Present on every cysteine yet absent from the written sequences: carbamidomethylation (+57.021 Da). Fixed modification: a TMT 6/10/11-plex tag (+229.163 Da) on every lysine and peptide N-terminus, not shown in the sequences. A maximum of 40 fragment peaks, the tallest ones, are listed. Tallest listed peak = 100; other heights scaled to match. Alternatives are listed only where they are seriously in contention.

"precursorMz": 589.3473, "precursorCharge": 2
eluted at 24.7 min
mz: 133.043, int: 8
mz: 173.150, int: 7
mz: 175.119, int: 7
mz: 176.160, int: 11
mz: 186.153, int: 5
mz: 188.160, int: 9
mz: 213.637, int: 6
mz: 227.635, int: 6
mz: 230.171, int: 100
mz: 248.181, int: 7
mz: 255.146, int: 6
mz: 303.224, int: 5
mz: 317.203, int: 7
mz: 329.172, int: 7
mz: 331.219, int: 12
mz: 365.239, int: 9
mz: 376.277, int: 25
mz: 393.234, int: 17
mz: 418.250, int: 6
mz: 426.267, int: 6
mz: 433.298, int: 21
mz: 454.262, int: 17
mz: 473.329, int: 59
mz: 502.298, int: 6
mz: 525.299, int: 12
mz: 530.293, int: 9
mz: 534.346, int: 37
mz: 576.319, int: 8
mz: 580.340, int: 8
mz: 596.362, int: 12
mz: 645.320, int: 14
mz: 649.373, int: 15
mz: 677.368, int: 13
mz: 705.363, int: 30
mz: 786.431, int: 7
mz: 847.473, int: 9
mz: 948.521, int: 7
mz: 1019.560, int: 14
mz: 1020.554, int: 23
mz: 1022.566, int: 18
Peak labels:
m/z 230.171: cleaved tag
m/z 303.224: a1
m/z 331.219: b1
m/z 376.277: y1
m/z 418.250: b2
m/z 473.329: y2
m/z 576.319: b4
m/z 580.340: prec-H2O++
m/z 677.368: a5
m/z 705.363: b5
m/z 847.473: y6
Hits: {"TSGTEPK": "99%"}
PTMs: only the fixed ones
Calculated mass: 1176.6756 Da
Share of listed intensity explained: 46%
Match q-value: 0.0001
Measured neutral mass: 1176.680 Da
Order not fixed by the main ion series: G3-T4

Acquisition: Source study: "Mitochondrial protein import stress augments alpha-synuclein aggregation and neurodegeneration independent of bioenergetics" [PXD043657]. The sample was obtained from Mus musculus. Experimental condition: material: spinal cord, Triton X-100 insoluble fraction; extract: 0.5% Triton X-100 insoluble fraction. Enzymatic digestion was performed using trypsin. Note that the instrument was Orbitrap Fusion Lumos.